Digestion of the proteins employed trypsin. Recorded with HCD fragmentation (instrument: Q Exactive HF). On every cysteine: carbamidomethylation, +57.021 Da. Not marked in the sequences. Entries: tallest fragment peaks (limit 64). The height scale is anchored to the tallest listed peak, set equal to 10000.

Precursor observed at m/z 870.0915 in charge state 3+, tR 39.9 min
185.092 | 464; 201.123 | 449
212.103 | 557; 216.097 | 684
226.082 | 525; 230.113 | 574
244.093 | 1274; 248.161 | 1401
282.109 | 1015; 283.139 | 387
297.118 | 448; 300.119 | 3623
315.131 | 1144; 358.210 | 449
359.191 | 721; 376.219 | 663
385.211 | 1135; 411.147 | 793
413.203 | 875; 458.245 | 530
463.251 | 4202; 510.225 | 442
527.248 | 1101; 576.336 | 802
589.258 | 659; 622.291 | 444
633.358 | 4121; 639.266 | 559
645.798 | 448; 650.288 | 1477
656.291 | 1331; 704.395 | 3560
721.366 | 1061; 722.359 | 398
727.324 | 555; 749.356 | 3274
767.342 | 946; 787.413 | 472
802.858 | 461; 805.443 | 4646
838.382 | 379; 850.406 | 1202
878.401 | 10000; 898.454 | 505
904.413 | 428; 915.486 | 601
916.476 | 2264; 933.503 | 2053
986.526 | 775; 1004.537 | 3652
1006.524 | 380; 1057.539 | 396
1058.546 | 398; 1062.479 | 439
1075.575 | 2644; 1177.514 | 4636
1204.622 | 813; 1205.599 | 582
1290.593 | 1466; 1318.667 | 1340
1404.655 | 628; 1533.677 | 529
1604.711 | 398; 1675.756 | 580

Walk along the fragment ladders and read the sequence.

The precursor ion (m/z 870.0915, charge 3+) has a neutral mass of 2607.253 Da.

With water plus a proton (19.018) as the starting point, the y ladder from the C-terminus reads:
y2 248.161: +229.143 = possibly K + T
y3 376.219: +128.058 = Q
y4 463.251: +87.032 = S
y5 576.336: +113.085 = L/I
y6 633.358: +57.022 = G
y7 704.395: +71.037 = A
y8 805.443: +101.048 = T
y9 933.503: +128.060 = Q
y10 1004.537: +71.034 = A
y11 1075.575: +71.038 = A
y12 1204.622: +129.047 = E
y13 1318.667: +114.045 = N
Step from the final y ion to the whole peptide (MH+): 1289.59 = an unread stretch

Start at 1.007 (a proton) and follow the b series from the N-terminus:
b? 650.288: +649.281 = an unread stretch
b? 749.356: +99.068 = V
b? 878.401: +129.045 = E
b? 1062.479: +184.078 = possibly P + S
b? 1177.514: +115.035 = D
b? 1290.593: +113.079 = L/I
b? 1404.655: +114.062 = N
b? 1675.756: +271.101 = an unread stretch

Putting the steps together: <649.281>VE<184.078>DLNEAAQTAGLSQ<229.143>. This is not a full sequence. Read L as L or I.

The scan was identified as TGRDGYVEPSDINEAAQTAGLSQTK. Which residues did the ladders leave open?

649.281: TGRDGY, 649.282 by calculation
184.078: PS, 184.085 by calculation
229.143: TK, 229.143 by calculation
The whole peptide comes to 2607.241 Da, against 2607.253 measured.

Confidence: 99%
Assignments:
  185.092 int(PS)
  201.123 int(LS)
  212.103 int(QT-H2O)
  216.097 int(SQ)
  226.082 int(NE-H2O)
  230.113 int(QT)
  244.093 int(NE)
  248.161 y2
  282.109 int(PSD-H2O)
  297.118 int(NEA-H2O)
  300.119 int(PSD)
  315.131 int(NEA)
  358.210 y3-H2O
  359.191 y3-NH3
  376.219 y3
  413.203 int(VEPS)
  458.245 y9-H2O++
  463.251 y4
  527.248 int(PSDIN)
  576.336 y5
  589.258 b11++
  622.291 a6
  633.358 y6
  645.798 b12++
  650.288 b6
  656.291 int(PSDINE)
  704.395 y7
  721.366 a7
  749.356 b7
  767.342 b14++
  802.858 b15++
  805.443 y8
  838.382 b16++
  850.406 a8
  878.401 b8
  915.486 y9-H2O
  916.476 y9-NH3
  933.503 y9
  986.526 y10-H2O
  1004.537 y10
  1058.546 y11-NH3
  1062.479 b10
  1075.575 y11
  1177.514 b11
  1204.622 y12
  1290.593 b12
  1318.667 y13
  1404.655 b13
  1533.677 b14
  1604.711 b15
  1675.756 b16